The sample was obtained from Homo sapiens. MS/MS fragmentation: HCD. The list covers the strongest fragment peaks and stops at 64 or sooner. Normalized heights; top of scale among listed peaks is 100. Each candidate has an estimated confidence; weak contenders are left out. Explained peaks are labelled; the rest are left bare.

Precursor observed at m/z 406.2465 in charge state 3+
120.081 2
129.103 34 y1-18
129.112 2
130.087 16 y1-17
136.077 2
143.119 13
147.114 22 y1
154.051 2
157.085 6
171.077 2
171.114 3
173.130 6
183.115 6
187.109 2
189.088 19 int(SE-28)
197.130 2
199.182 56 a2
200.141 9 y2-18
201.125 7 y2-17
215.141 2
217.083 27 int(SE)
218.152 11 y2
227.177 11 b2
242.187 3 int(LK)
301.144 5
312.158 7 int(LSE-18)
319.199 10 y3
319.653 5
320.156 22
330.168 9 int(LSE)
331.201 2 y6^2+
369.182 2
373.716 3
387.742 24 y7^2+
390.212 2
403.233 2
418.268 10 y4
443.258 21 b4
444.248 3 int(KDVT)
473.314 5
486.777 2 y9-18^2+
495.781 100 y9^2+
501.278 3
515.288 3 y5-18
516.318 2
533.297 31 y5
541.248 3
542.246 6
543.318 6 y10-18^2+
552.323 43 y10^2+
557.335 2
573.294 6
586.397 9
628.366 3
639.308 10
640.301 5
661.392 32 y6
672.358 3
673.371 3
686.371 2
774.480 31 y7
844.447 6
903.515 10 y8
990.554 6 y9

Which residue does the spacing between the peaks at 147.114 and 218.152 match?
The gap equals 71.038 and corresponds to alanine (A), which has a residue mass of 71.037.

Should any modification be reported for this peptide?
The answer is no.

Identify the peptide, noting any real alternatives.
LLSELKDVTAK [0.99]

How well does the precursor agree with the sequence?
+8.4 ppm, based on a calculated m/z of 406.2431.